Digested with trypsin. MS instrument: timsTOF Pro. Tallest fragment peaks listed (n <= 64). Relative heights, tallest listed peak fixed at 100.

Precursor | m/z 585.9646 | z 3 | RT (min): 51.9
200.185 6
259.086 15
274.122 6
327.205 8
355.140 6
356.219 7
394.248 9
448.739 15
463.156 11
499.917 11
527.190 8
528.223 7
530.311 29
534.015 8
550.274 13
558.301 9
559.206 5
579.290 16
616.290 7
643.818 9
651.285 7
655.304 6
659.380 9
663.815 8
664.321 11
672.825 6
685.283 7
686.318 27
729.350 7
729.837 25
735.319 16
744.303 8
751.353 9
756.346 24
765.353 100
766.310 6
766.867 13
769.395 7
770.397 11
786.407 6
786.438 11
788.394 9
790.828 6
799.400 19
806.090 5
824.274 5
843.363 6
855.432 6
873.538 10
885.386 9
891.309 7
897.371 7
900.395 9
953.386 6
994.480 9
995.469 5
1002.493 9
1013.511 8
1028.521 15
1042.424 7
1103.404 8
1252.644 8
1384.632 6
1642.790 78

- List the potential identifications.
  ILADWENQQQHFVK 99%

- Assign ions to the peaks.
  y4 530.311 | y9++ 579.290 | y10-NH3++ 663.815 | y10-NH3++ iso1 664.321 | y11++ 729.837 | y12-H2O++ 756.346 | y12++ 765.353 | y6-NH3 769.395 | y6 786.438 | y8 1028.521 | y13 1642.790